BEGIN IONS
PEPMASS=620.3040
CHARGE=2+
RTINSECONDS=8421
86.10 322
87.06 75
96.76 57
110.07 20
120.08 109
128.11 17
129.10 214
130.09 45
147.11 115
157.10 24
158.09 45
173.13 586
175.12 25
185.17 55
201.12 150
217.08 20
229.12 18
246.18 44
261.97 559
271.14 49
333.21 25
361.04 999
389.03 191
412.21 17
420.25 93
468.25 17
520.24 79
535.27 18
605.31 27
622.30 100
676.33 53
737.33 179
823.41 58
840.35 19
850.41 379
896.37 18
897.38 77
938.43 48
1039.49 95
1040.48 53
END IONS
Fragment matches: a2 at 173.13 | imm. L/I at 86.10 | y1-H2O at 129.10 | b2 at 201.12 | y1 at 147.11 | imm. F at 120.08 | y9 at 1039.49 | y9++ at 520.24 | y7 at 823.41 | y6 at 676.33 | y8 at 938.43 | y1-NH3 at 130.09 | y5 at 605.31 | imm. H at 110.07 | y4 at 468.25 | y7++ at 412.21
Likeliest peptide: SITDFAHSSFK
Estimated confidence: 0.99
Modifications: none
Theoretical neutral mass: 1238.5932 Da
Mass error: +0.2 ppm
Backbone bonds with an ion: 7 of 10
Residues whose order the peaks leave open: S1-I2, S8-F10

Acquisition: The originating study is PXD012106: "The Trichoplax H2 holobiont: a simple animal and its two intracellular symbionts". The analysed material came from Trichoplax sp. H2. Peptides were produced with trypsin as the protease. The mass spectrometer used was Q Exactive, with HCD as the fragmentation method.